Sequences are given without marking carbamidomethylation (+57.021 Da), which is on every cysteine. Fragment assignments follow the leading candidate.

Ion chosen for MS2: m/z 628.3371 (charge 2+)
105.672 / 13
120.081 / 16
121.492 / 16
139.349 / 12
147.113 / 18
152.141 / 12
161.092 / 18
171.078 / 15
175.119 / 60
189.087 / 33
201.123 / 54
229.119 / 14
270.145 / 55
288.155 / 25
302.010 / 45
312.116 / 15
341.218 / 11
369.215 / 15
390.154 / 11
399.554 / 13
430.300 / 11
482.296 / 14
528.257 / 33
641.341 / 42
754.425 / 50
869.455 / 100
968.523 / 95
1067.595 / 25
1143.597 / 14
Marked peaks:
- 175.119: y1
- 528.257: y3
- 641.341: y4
- 754.425: y5
- 869.455: y6
- 968.523: y7
- 1067.595: y8
- 189.087: b2
- 288.155: b3
- 171.078: b2-H2O
- 270.145: b3-H2O
- 369.215: b4-H2O
- 161.092: a2
- 201.123: DL-CO internal
- 229.119: DL internal
Likeliest peptide: TSVVDLLYW[Trp->Kynurenin]R
Estimated confidence: probable, 90%
Also possible: none close
Modified residues: oxidation to kynurenine on W9; Molecular formula: C58H90N14O17; Bonds covered: 7 of 9; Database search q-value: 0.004; Species: Homo sapiens; Observed mass: 1254.660 Da

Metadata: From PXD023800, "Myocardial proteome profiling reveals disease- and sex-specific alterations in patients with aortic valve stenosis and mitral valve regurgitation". Origin (species): Homo sapiens. Experimental condition: run type: pooled QC; method: Q Exactive HF-X, label-free data-dependent acquisition, unfractionated. The protease used was trypsin. The experiment used HCD for fragmentation.